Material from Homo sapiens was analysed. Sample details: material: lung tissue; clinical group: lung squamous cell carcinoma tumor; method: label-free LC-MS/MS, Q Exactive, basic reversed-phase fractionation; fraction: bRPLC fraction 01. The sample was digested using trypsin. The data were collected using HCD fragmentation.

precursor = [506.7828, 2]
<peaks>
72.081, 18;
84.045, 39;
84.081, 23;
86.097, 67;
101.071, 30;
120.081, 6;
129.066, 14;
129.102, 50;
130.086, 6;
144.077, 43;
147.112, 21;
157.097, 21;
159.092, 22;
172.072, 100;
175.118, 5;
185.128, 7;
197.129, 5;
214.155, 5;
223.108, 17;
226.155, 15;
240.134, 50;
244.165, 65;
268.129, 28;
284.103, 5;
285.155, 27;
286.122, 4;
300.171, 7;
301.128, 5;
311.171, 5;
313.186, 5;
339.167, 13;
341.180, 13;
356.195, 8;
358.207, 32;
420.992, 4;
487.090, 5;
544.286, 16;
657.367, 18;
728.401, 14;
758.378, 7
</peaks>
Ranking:
1. [Carbamyl]-QLALWNPK 99%
Modified residues: carbamylation on the N-terminus | Monoisotopic mass: 1011.5502 Da | Precursor error: +0.9 ppm | Bonds covered: 7 of 7 | Source protein: Coronin-1C (CORO1C, Q9ULV4) | Location: 244-251 | Precursor neutral mass: 1011.551 Da | Order not shown by the fragments: none
Peaks accounted for: 172.072 [b1], 86.097 [L/I immonium], 244.165 [y2], 129.102 [y1-H2O], 144.077 [a1], 84.045 [Q-NH3 immonium], 358.207 [y3], 101.071 [Q immonium], 268.129 [b2-NH3], 285.155 [b2], 84.081 [K-NH3 immonium], 159.092 [W immonium], 147.112 [y1], 657.367 [y5], 544.286 [y4], 226.155 [y2-H2O], 728.401 [y6], 341.180 [y3-NH3], 339.167 [b3-NH3], 356.195 [b3], 300.171 [internal-LW], 185.128 [internal-LA], 130.086 [y1-NH3], 301.128 [internal-WN]